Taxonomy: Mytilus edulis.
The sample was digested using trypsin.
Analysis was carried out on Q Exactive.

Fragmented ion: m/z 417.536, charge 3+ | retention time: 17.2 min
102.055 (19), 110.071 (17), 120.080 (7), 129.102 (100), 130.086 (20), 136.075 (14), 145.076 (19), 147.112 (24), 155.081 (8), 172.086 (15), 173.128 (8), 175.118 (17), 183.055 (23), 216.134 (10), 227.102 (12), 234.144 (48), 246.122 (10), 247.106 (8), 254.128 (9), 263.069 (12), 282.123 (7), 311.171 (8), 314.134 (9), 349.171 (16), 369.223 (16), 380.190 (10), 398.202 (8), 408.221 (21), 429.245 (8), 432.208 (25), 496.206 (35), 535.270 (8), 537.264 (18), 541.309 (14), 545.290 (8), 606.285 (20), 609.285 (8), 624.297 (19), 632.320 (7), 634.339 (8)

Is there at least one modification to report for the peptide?
Yes, list oxidation on M8.

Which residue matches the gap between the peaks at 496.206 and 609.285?
The gap is 113.079, which matches leucine or isoleucine (L/I), residue mass 113.084.

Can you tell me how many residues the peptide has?
The peptide has 11 residues.

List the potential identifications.
1. EAKPESLM(+15.99)DSK, near certain, 99%

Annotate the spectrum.
102.055 = a1, 129.102 = y1-H2O, 130.086 = y1-NH3, 147.112 = y1, 216.134 = y2-H2O, 234.144 = y2, 311.171 = b3-H2O, 314.134 = int. PES, 349.171 = y3, 408.221 = b4-H2O, 432.208 = y4-CH4SO, 496.206 = y4, 537.264 = b5-H2O, 545.290 = y5-CH4SO, 609.285 = y5, 624.297 = b6-H2O, 632.320 = y6-CH4SO

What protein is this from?
VAPA (MEDL_3446, A0A8S3PYA0), residues 94 to 104.

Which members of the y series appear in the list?
y1, y2, y3, y4 and y5.